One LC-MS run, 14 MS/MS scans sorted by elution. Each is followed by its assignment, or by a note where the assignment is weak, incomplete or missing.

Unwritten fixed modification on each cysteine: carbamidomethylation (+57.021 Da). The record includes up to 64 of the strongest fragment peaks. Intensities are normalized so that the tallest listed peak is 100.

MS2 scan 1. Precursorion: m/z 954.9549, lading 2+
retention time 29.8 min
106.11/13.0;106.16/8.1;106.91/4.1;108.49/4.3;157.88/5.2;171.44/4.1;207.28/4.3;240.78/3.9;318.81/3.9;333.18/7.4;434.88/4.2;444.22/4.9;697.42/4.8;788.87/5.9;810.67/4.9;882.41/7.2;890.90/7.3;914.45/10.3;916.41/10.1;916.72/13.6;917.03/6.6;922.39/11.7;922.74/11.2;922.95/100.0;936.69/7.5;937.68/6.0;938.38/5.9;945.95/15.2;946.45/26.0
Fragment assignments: none made
Potential peptides: unknown
Observed mass: 1907.895 Da

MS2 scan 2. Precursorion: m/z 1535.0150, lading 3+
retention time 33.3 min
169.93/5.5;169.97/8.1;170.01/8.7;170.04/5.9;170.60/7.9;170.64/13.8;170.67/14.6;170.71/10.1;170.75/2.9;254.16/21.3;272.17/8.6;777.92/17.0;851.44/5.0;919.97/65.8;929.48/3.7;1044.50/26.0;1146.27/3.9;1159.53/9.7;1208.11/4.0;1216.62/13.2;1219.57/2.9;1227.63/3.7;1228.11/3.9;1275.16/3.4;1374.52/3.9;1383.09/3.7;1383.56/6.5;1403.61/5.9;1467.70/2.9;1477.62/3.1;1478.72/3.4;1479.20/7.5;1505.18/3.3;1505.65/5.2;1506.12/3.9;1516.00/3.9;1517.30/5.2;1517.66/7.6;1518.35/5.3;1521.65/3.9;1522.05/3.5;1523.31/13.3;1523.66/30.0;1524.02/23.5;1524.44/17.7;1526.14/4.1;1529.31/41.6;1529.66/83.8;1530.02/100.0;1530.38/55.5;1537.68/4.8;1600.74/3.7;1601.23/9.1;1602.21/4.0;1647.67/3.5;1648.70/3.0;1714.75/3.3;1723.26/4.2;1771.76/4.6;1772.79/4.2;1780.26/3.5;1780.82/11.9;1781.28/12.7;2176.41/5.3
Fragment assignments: 272.17 -> y2 +PR; 851.44 -> y14^2+; 919.97 -> y15^2+ +H; 1216.62 -> y20^2+; 1478.72 -> y24^2+; 1600.74 -> y26^2+ +ED; 254.16 -> b2 +RP; 929.48 -> b8; 1044.50 -> b9 +D; 1159.53 -> b10 +D; 1403.61 -> b12 +ED; 1647.67 -> b14 +ED; 1383.09 -> b23^2+; 1208.11 -> y20-17^2+; 1771.76 -> y29-17^2+; 1601.23 -> y26^2+ M+1
Potential peptides: {"RPSHGKHEDDEDEDEEEHQPRPDHPPQRPSRPEQQEPR": "90%"}
PTMs: none; Monoisotopic mass: 4602.0641 Da; Matched intensity: 24%; Observed mass: 4602.023 Da; Residues whose order the peaks leave open: R1-P2, S3-E8, E11-D12, E13-D14, E15-H18, Q19-D23, P25-E36, P37-R38

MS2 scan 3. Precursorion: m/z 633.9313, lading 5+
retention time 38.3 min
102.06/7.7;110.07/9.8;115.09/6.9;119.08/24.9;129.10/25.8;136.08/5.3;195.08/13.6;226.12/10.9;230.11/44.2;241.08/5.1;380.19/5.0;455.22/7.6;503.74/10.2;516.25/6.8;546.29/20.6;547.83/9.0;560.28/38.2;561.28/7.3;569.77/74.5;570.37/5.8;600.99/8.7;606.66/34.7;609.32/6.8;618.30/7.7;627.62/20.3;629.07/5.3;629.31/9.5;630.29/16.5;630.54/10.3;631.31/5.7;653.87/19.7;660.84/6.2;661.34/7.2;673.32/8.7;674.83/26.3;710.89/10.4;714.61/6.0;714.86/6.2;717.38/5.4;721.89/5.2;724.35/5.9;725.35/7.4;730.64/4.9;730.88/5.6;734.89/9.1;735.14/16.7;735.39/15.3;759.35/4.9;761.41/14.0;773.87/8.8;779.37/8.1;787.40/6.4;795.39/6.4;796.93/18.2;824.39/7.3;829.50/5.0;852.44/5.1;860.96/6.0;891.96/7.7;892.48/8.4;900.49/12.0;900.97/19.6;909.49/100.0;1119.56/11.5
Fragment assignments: none made
Potential peptides: unknown
Observed mass: 3164.620 Da

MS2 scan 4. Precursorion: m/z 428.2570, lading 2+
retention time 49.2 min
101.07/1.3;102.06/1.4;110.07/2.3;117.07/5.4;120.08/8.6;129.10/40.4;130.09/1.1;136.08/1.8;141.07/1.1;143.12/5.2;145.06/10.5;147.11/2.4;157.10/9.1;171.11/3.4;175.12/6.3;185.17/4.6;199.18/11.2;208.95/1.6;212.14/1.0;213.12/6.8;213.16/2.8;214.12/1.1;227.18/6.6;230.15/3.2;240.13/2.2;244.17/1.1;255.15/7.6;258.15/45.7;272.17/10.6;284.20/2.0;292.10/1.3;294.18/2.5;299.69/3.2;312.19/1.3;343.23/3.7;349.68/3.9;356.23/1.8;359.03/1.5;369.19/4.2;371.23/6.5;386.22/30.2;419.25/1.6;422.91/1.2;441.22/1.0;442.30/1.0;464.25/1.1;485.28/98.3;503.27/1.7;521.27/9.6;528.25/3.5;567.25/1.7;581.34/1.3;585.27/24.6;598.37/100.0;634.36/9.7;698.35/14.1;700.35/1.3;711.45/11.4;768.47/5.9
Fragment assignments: 175.12 -> y1 +R; 272.17 -> y2 +P; 386.22 -> y3 +N; 485.28 -> y4 +V; 598.37 -> y5 +L; 299.69 -> y5^2+; 711.45 -> y6 +L; 356.23 -> y6^2+; 768.47 -> y7 +G; 145.06 -> b2 +SG; 258.15 -> b3 +L; 371.23 -> b4 +L; 255.15 -> y2-17; 369.19 -> y3-17; 581.34 -> y5-17; 240.13 -> b3-18; 117.07 -> a2; 230.15 -> a3; 343.23 -> a4; 419.25 -> parent-18^2+; 143.12 -> int GL-28; 171.11 -> int GL; 185.17 -> int LV-28; 199.18 -> int LL-28; 213.16 -> int LV; 227.18 -> int LL; 284.20 -> int GLL
Potential peptides: {"SGLLVNPR": "98%"}
PTMs: none; Monoisotopic mass: 854.4974 Da; Matched intensity: 71%; Observed mass: 854.499 Da; Residues whose order the peaks leave open: none

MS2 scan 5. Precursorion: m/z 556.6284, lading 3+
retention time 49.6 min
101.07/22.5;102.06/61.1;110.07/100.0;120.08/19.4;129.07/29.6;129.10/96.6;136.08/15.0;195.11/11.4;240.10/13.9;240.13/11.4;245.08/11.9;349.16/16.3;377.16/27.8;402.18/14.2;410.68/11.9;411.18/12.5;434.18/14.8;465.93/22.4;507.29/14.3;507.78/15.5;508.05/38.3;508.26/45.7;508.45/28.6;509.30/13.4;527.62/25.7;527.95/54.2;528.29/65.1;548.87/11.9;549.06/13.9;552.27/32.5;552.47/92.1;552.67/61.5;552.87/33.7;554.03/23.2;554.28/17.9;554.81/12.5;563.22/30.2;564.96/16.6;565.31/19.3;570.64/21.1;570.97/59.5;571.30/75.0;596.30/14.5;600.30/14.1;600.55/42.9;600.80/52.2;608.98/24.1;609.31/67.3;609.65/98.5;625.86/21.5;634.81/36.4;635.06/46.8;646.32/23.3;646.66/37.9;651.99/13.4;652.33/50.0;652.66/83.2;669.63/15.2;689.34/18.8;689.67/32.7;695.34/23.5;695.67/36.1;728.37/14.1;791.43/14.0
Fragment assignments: none made
Potential peptides: unknown
Observed mass: 1666.863 Da

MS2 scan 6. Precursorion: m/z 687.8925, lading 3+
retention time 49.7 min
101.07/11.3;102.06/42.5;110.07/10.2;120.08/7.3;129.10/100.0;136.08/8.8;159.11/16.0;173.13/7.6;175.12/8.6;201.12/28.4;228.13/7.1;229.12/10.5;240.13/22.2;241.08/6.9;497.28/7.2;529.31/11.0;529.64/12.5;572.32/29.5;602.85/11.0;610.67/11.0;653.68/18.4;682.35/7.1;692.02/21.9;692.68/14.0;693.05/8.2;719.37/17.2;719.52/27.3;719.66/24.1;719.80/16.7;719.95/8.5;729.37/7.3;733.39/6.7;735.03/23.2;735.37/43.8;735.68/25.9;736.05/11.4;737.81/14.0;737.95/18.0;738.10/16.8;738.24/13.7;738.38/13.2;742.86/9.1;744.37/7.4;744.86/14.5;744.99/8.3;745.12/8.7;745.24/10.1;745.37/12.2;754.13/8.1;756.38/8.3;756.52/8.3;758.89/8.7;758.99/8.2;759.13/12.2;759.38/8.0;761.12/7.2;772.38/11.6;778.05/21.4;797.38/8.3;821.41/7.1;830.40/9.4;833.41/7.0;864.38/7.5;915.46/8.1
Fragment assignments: none made
Potential peptides: no peptide assigned
Observed mass: 2060.656 Da

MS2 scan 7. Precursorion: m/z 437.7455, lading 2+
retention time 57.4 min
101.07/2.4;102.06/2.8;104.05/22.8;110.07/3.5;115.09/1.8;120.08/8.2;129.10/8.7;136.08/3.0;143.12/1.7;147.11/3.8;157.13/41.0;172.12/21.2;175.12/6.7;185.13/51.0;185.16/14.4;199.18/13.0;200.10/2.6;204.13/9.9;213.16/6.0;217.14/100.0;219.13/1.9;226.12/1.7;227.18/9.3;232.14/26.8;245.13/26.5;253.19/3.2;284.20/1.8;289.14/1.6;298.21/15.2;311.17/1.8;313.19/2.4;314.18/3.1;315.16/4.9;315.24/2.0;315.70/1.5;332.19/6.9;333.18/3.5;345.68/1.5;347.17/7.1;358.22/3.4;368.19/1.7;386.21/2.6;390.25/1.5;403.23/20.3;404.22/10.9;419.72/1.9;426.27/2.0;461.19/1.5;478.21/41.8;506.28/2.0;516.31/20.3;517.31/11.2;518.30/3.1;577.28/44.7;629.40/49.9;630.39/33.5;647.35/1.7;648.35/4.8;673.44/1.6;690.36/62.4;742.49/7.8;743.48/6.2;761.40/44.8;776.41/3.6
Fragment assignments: 175.12 -> y1 +R; 232.14 -> y2 +G; 347.17 -> y3 +D; 478.21 -> y4 +M; 577.28 -> y5 +V; 289.14 -> y5^2+; 690.36 -> y6 +L; 345.68 -> y6^2+; 761.40 -> y7 +A; 185.13 -> b2 +IA; 298.21 -> b3 +L; 461.19 -> y4-17; 157.13 -> a2; 185.16 -> int LV-28; 213.16 -> int LV; 284.20 -> int ALV; 104.05 -> imm. M
Potential peptides: {"IALVMDGR": "98%"}
PTMs: none; Monoisotopic mass: 873.4742 Da; Matched intensity: 47%; Observed mass: 873.476 Da; Residues whose order the peaks leave open: none

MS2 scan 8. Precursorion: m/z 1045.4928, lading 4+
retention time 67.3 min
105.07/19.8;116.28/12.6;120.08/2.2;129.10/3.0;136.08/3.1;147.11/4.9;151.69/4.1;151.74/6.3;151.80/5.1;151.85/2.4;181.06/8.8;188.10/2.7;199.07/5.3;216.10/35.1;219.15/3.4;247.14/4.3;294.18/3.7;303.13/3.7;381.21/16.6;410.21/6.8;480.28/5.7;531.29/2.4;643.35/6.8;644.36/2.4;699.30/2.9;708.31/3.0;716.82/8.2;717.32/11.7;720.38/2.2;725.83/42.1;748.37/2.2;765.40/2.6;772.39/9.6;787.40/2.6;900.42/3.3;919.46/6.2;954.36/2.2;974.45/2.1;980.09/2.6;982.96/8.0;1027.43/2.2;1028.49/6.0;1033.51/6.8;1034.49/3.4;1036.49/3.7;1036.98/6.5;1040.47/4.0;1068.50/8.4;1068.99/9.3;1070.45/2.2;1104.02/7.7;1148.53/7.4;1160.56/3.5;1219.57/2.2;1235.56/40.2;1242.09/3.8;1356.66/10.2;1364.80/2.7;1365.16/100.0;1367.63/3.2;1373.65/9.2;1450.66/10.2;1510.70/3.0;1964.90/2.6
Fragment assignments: none made
Potential peptides: unknown
Observed mass: 4177.942 Da

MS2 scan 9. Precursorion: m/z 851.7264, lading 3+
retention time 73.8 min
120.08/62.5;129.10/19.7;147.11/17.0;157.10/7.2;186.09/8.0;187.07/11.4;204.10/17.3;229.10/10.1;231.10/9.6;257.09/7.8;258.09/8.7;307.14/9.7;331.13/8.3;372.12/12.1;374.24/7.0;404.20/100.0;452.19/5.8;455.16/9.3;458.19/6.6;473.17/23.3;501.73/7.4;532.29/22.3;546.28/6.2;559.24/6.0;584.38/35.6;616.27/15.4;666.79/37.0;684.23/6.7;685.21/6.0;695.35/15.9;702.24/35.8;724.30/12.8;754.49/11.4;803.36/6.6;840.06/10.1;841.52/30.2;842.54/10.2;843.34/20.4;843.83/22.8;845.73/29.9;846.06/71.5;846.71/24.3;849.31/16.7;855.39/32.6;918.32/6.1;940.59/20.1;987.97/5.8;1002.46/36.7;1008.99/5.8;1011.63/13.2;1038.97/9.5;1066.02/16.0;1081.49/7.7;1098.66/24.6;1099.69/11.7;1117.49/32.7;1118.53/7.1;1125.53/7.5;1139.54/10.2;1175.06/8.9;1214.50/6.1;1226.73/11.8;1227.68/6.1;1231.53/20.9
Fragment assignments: none made
Potential peptides: not identified
Observed mass: 2552.157 Da

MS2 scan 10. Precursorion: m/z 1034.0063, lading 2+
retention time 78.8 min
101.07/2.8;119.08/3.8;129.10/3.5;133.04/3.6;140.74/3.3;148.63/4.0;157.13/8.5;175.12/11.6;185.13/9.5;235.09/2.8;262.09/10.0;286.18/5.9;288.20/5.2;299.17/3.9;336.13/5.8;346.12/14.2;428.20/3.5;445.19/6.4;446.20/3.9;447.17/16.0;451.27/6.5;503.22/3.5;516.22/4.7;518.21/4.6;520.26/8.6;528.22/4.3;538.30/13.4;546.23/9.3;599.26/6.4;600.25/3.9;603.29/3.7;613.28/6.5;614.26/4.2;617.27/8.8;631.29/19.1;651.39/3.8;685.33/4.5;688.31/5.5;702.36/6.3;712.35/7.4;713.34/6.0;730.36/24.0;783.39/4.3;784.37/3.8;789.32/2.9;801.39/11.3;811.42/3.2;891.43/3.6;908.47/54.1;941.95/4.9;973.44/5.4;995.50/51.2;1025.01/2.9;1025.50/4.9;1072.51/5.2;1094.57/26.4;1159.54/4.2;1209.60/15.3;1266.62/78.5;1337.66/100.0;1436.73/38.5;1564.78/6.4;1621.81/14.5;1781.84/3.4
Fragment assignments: none made
Potential peptides: none found
Observed mass: 2065.998 Da

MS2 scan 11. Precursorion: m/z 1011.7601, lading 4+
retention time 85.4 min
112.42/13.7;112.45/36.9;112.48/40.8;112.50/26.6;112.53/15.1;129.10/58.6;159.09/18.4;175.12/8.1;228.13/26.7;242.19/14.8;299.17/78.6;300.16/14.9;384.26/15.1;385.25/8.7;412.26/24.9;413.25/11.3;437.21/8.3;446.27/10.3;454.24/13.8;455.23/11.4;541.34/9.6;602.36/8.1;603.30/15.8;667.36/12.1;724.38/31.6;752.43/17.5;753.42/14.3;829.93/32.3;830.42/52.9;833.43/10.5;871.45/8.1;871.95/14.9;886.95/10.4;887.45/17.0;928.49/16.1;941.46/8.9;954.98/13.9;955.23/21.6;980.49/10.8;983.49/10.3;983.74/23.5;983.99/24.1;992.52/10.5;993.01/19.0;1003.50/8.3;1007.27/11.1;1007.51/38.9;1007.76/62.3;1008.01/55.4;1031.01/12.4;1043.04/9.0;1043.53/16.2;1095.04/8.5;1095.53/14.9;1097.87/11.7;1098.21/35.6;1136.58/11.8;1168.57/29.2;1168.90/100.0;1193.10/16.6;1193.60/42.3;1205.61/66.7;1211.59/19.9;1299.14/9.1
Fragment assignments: none made
Potential peptides: not identified
Observed mass: 4043.011 Da

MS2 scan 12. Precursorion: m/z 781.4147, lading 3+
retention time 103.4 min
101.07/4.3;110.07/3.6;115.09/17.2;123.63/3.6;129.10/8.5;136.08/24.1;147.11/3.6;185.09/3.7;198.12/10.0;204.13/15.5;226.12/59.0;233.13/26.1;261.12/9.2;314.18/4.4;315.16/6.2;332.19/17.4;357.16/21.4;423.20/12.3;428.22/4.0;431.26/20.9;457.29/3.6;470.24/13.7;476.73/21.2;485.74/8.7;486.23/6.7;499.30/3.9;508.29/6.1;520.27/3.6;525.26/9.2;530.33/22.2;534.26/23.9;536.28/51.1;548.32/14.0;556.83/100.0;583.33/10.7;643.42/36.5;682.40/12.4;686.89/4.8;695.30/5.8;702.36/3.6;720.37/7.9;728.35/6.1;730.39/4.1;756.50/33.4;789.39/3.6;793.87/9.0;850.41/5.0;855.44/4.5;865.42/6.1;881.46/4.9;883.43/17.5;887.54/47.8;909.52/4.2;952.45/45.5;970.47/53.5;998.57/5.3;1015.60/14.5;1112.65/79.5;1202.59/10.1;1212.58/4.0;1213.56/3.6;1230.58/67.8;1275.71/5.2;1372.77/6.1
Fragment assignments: 147.11 -> y1 +K; 204.13 -> y2 +G; 332.19 -> y3 +Q; 431.26 -> y4 +V; 530.33 -> y5 +V; 643.42 -> y6 +I; 756.50 -> y7 +I; 887.54 -> y8 +M; 1015.60 -> y9 +Q; 1112.65 -> y10 +P; 556.83 -> y10^2+; 1275.71 -> y11 +Y; 1372.77 -> y12 +P; 686.89 -> y12^2+; 129.10 -> y1-18; 314.18 -> y3-18; 315.16 -> y3-17; 998.57 -> y9-17; 548.32 -> y10-17^2+; 702.36 -> b7-17; 865.42 -> b8-17; 952.45 -> b9-17; 476.73 -> b9-17^2+; 525.26 -> b10-17^2+; 1212.58 -> b11-17; 185.09 -> int PS; 198.12 -> int PQ-28; 226.12 -> int PQ; 233.13 -> int PY-28; 261.12 -> int PY; 357.16 -> int PQM; 457.29 -> int MIIV; 470.24 -> int PQMI; 583.33 -> int PQMII; 682.40 -> int PQMIIV; 695.30 -> int PSYSPY; 101.07 -> imm. Q; 110.07 -> imm. H; 136.08 -> imm. Y
Potential peptides: {"NGLHLPSYSPYPQMIIVVQGK at M+1": "90%"}
PTMs: none; Monoisotopic mass: 2340.2300 Da; Matched intensity: 68%; Observed mass: 2341.222 Da (M+1 peak); Residues whose order the peaks leave open: N1-S9

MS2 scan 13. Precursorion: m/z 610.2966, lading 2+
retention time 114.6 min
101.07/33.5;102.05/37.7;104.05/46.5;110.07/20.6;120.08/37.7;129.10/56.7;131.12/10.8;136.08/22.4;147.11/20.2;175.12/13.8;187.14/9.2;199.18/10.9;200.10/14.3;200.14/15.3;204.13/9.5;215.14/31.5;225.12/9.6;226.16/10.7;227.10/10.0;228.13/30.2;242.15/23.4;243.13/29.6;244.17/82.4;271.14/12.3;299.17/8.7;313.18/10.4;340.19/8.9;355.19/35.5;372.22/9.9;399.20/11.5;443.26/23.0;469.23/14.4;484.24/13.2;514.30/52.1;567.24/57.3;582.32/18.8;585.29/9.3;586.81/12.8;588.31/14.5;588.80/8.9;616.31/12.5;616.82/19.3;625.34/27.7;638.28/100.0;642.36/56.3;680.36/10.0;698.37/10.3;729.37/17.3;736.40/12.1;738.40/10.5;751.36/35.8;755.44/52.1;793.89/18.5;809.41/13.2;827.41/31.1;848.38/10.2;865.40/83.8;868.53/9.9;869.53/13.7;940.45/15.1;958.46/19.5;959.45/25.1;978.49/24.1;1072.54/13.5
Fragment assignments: none made
Potential peptides: not identified
Observed mass: 1218.579 Da

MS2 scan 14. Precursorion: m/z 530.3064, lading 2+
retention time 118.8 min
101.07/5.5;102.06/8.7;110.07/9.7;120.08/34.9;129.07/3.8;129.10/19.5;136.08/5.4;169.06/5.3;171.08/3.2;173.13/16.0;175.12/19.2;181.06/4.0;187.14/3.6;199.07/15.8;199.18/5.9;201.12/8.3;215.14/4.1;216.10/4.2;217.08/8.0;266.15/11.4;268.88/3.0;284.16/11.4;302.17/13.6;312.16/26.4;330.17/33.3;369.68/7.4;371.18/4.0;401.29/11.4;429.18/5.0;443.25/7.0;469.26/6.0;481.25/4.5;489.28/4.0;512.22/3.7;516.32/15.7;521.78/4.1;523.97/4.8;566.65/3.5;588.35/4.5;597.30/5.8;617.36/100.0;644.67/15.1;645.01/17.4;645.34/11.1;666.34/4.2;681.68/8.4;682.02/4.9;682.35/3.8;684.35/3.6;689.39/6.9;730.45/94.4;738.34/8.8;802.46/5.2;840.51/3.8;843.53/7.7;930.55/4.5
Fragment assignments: 175.12 -> y1 +R; 401.29 -> y3 +LL; 516.32 -> y4 +D; 617.36 -> y5 +T; 730.45 -> y6 +I; 843.53 -> y7 +L; 930.55 -> y8 +S; 217.08 -> b2 +[Acetyl]-SS; 330.17 -> b3 +L; 443.25 -> b4 +I; 199.07 -> b2-18; 312.16 -> b3-18; 102.06 -> a1; 302.17 -> a3; 173.13 -> int SL-28; 187.14 -> int IT-28; 201.12 -> int SL; 215.14 -> int IT
Potential peptides: {"[Acetyl]-SSLITDLLR": "99%"}
PTMs: acetylation on the N-terminus; Monoisotopic mass: 1058.5972 Da; Matched intensity: 59%; Observed mass: 1058.598 Da; Residues whose order the peaks leave open: none

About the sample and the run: Conditions of this sample: material: tempeh; extract: SDS lysate, S-Trap tryptic peptides. Protease: trypsin. Instrument = Orbitrap Exploris 480; fragmentation = HCD.